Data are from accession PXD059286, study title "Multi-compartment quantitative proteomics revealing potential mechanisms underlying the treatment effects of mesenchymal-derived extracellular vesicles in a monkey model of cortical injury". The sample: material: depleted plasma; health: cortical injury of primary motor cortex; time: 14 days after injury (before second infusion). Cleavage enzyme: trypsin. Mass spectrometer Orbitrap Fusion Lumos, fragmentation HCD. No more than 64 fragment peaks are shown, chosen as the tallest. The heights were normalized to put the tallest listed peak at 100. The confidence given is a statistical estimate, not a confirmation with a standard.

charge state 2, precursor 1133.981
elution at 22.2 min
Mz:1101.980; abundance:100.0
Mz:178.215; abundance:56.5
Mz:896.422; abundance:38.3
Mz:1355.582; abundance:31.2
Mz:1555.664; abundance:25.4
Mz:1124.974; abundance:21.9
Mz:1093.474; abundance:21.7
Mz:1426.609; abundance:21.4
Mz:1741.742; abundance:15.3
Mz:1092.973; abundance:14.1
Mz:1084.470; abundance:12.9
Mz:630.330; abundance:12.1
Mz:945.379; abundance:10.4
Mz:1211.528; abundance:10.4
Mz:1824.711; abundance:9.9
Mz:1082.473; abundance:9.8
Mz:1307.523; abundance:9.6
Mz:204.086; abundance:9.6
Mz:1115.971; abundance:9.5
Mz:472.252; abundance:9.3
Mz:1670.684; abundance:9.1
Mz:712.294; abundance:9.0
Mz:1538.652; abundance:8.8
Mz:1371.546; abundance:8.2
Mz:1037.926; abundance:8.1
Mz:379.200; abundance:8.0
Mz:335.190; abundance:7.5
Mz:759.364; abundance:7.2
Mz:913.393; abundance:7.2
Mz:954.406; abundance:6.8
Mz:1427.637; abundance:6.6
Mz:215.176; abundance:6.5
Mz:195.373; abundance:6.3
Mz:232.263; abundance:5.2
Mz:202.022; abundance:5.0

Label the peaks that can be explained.
335.190 → y3+ +STK
472.252 → y4+ +H
630.330 → y6+ +GT
759.364 → y7+ +E
896.422 → y8+ +H
1082.473 → y10+ +AD
1211.528 → y11+ +E
1355.582 → y13+ +GS
1426.609 → y14+ +A
1555.664 → y15+ +E
1670.684 → y16+ +D
1741.742 → y17+ +A
379.200 → b3+ +SYK
712.294 → b6+ +M(+15.99)AD
1371.546 → b13+
1538.652 → y15-NH3+
1101.980 → precursor-CH4SO++
1124.974 → precursor-H2O++

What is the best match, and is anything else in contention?
  SYKM(+15.99)ADEAGSEADHEGTHSTK [99%]